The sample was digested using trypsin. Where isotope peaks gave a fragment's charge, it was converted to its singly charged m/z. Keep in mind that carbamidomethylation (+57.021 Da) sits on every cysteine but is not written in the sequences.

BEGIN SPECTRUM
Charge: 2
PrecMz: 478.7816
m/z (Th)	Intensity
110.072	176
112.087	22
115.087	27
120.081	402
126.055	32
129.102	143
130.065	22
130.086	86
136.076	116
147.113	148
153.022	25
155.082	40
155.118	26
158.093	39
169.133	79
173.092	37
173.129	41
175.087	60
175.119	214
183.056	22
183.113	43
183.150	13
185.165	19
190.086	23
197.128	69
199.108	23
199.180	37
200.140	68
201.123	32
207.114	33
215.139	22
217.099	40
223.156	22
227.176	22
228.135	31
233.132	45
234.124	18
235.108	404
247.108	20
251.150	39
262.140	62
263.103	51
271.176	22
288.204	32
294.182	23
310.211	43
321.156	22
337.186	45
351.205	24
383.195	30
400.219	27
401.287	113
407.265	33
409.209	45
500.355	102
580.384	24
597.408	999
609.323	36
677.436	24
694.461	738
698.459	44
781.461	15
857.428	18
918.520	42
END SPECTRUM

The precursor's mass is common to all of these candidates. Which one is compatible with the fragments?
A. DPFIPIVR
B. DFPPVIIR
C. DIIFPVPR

Answer: B
b and y ions matched in the spectrum: 2 for A, 7 for B and 1 for C.

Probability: 99%
Identified fragments: imm(R-17) at 112.087, imm(F) at 120.081, y1-17 at 158.093, int(PV-28) at 169.133, y1 at 175.119, int(PV) at 197.128, int(II-28) at 199.180, int(II) at 227.176, a2 at 235.108, b2 at 263.103, y2-17 at 271.176, y2 at 288.204, int(PPV) at 294.182, int(PVI) at 310.211, y3 at 401.287, int(PPVI) at 407.265, y4 at 500.355, y5-17 at 580.384, y5 at 597.408, y6-17 at 677.436, y6 at 694.461